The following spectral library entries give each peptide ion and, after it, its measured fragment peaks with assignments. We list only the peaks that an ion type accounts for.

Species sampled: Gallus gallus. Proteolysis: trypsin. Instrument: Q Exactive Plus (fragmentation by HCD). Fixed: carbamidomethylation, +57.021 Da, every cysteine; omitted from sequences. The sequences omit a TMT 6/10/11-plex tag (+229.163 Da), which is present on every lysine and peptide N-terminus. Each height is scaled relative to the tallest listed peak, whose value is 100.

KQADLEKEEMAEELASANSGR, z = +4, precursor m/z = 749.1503
    175.12,25 = y1
    230.17,51 = cleaved tag
    451.28,54 = b4^2
    504.25,12 = y5
    544.00,19 = b8^3
    572.34,13 = b6^2
    587.01,43 = b9^3
    591.28,31 = y6
    630.69,41 = b10^3
    654.37,29 = b11^3
    662.32,45 = y7
    697.38,44 = b12^3
    740.40,100 = b13^3
    744.65,18 = parent-H2O^4
    744.90,34 = parent-NH3^4
    745.15,25 = parent-NH3^4 13C
    775.40,29 = y8
    778.09,37 = b14^3
    801.77,17 = b15^3
    880.01,12 = b9^2
    904.45,17 = y9
    1033.50,13 = y10
    1047.02,18 = y17^2
    1104.53,21 = y11
    1110.09,16 = b13^2
Confidence: 0.99